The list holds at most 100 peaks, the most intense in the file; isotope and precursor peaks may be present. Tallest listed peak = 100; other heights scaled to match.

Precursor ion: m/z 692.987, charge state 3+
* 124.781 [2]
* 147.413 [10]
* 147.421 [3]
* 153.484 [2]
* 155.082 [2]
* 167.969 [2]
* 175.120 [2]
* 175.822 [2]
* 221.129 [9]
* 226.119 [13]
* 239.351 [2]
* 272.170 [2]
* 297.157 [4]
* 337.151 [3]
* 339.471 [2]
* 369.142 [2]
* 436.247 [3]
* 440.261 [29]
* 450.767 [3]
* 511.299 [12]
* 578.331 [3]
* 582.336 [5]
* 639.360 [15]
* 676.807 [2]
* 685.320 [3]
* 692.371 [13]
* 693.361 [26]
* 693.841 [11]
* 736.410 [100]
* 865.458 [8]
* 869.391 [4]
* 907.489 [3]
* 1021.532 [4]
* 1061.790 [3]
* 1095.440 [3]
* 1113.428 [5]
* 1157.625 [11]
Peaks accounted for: internal-PG 155.082 | y(1)+ 175.120 | a(2)+ 221.129 | internal-PGA 226.119 | y(2)+ 272.170 | internal-PGAA 297.157 | y(4)+ 440.261 | y(5)+ 511.299 | y(6)+ 582.336 | y(7)+ 639.360 | y(8)+ 736.410 | y(9)+ 865.458 | b(12)-H2O+ 1095.440 | b(12)+ 1113.428
Top hit: TFSGSSAESGSDVEPGAAPAPR (very likely)
Theoretical neutral mass: 2075.9396 Da
Intensity explained: 64%
Bonds covered: 9 of 21
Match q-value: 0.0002
Organism: Trichoplusia ni
Observed mass: 2075.939 Da

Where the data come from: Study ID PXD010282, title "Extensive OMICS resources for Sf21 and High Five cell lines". Species listed for the study: Spodoptera frugiperda and Trichoplusia ni. Sample conditions: strain: High Five; material: cells; extract: tryptic peptides, high pH reversed-phase prefractionated; method: MaxQuant Andromeda peak list, HCD FTMS. Cleavage enzyme: trypsin. The peak lists were processed by MaxQuant, which moves fragments of known charge to their 1+ m/z.